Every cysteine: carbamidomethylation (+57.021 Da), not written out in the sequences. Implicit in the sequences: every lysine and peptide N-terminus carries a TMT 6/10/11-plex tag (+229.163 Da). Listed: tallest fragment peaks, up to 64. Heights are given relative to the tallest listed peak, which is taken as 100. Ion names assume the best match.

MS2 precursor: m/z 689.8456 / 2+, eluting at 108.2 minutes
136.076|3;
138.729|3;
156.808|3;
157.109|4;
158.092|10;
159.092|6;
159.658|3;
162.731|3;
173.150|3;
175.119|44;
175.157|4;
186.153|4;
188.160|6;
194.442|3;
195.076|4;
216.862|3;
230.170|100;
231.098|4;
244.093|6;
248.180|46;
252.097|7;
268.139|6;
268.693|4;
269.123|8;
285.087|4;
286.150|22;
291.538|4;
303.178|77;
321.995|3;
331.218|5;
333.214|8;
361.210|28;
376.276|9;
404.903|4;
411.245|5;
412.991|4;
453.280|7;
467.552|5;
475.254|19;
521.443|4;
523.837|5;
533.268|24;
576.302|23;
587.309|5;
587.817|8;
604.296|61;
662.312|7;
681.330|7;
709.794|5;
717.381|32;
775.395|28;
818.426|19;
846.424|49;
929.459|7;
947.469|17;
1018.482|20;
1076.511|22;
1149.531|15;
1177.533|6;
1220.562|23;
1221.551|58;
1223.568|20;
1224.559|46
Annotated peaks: y1 175.119, y2 303.178, y4 533.268, y5 662.312, y6 775.395, y8 1018.482, b1 361.210, b2 475.254, b3 604.296, b4 717.381, b5 846.424, b6 947.469, b7 1076.511, y1-18 157.109, y1-17 158.092, y2-17 286.150, b6-18 929.459, a1 333.214, a3 576.302, a5 818.426, parent-17^2 681.330, int. ET 231.098, int. NE 244.093, intact tag 230.170
Rank 1: MNELETEQR (0.99)
Modifications: only the fixed ones
Precursor mass error: +0.4 ppm
Share of listed intensity explained: 64%
Bond coverage: 8 of 8
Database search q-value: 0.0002
From protein: Protein Hook homolog 1 (HOOK1, Q9UJC3)
Order not shown by the fragments: none

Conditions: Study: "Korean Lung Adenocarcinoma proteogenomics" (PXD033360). Derived from Homo sapiens. Proteolytic enzyme: trypsin. Recorded with HCD fragmentation (instrument: Q Exactive).